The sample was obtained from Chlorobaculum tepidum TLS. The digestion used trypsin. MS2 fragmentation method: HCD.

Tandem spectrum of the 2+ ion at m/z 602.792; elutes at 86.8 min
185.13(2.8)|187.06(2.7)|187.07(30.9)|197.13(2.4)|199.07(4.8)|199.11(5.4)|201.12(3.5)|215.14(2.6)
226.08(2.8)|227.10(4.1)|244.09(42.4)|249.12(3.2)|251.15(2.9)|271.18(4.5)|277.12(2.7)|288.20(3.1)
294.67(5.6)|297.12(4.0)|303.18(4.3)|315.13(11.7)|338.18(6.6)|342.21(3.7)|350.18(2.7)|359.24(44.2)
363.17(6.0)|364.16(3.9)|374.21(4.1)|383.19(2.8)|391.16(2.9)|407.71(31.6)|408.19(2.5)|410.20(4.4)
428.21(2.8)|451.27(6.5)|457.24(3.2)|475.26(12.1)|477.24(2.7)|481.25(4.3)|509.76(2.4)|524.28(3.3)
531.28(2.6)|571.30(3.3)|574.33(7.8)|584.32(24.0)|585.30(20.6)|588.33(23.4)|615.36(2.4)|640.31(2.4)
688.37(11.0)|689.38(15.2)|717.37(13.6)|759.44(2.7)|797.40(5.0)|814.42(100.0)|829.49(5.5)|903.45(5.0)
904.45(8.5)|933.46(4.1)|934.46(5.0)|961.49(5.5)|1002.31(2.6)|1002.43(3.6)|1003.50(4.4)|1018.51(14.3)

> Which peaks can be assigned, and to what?
187.07  b2
199.11  internal PE-28
226.08  b3-18
227.10  internal PE
244.09  b3
251.15  internal HL
338.18  y2
350.18  y5-18(2+)
363.17  a4
364.16  internal PEH
391.16  b4
407.71  y6(2+)
451.27  y3
481.25  y7(2+)
509.76  y8(2+)
571.30  y4-17
588.33  y4
640.31  internal PEHLY
717.37  y5
797.40  y6-17
814.42  y6
961.49  y7
1018.51  y8

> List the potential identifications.
DAGFPEHLYR, probability 0.99

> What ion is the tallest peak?
The m/z 814.42 peak is y6, meaning the last 6 residues (PEHLYR), charge 1+.

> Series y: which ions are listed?
y2, y3, y4, y5, y6, y7 and y8.

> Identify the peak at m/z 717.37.
m/z 717.37 is identified as y5, representing the last 5 residues (EHLYR), charge 1+.